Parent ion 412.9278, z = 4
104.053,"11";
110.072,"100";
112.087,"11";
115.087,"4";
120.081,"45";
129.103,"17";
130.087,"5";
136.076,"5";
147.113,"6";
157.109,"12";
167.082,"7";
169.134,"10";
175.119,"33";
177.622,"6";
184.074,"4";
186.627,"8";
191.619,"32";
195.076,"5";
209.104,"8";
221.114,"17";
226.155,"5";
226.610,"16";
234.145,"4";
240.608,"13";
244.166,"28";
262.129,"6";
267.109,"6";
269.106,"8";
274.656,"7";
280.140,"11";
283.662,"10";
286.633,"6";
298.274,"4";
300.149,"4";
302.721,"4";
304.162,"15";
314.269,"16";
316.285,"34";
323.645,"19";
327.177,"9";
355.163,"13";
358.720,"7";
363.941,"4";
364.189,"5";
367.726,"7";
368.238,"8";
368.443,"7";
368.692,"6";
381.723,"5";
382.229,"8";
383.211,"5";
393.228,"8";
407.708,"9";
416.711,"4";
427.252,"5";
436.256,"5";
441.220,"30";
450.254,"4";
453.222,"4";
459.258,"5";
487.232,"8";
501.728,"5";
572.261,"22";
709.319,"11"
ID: RRS[Phospho]PS[Phospho]PVHMHER
Match probability: 99%
Also possible: none close
Molecular formula: C61H103N25O23P2S
Calculated mass: 1647.6855 Da
Error: -2.0 ppm
Species: Neurospora crassa
Neutral mass: 1647.682 Da
Order taken from the database: P4-S5, P6-V7
Fragment annotation:
104.053,"11" imm. M;
110.072,"100" imm. H;
112.087,"11" imm. R-NH3;
115.087,"4" ?;
120.081,"45" ?;
129.103,"17" ?;
130.087,"5" ?;
136.076,"5" ?;
147.113,"6" ?;
157.109,"12" b2 2+;
167.082,"7" ?;
169.134,"10" ?;
175.119,"33" y1;
177.622,"6" ?;
184.074,"4" ?;
186.627,"8" ?;
191.619,"32" b3-H3PO4 2+;
195.076,"5" ?;
209.104,"8" ?;
221.114,"17" y3 2+;
226.155,"5" ?;
226.610,"16" ?;
234.145,"4" ?;
240.608,"13" b3 2+;
244.166,"28" ?;
262.129,"6" ?;
267.109,"6" int. HE;
269.106,"8" int. HM;
274.656,"7" ?;
280.140,"11" ?;
283.662,"10" ?;
286.633,"6" y4 2+;
298.274,"4" ?;
300.149,"4" ?;
302.721,"4" ?;
304.162,"15" y2;
314.269,"16" ?;
316.285,"34" ?;
323.645,"19" b5-H3PO4 2+;
327.177,"9" ?;
355.163,"13" y5 2+;
358.720,"7" ?;
363.941,"4" ?;
364.189,"5" ?;
367.726,"7" ?;
368.238,"8" ?;
368.443,"7" ?;
368.692,"6" ?;
381.723,"5" ?;
382.229,"8" b3-H3PO4;
383.211,"5" ?;
393.228,"8" ?;
407.708,"9" ?;
416.711,"4" ?;
427.252,"5" ?;
436.256,"5" ?;
441.220,"30" y3;
450.254,"4" ?;
453.222,"4" y7 2+;
459.258,"5" ?;
487.232,"8" ?;
501.728,"5" ?;
572.261,"22" y4;
709.319,"11" y5

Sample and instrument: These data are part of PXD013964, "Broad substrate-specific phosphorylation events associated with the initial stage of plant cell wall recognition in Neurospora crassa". In terms of species, the sample is from Neurospora crassa. Conditions of this sample: strain: FGSC 2489; genotype: wild type; medium: Vogel's salts, pre-grown on 2% sucrose; treatment: D-xylose; dose: 2 mM; time: 2 minute; extract: IMAC phosphopeptide enrichment. The enzyme used for digestion was trypsin. MS/MS acquired on Q Exactive.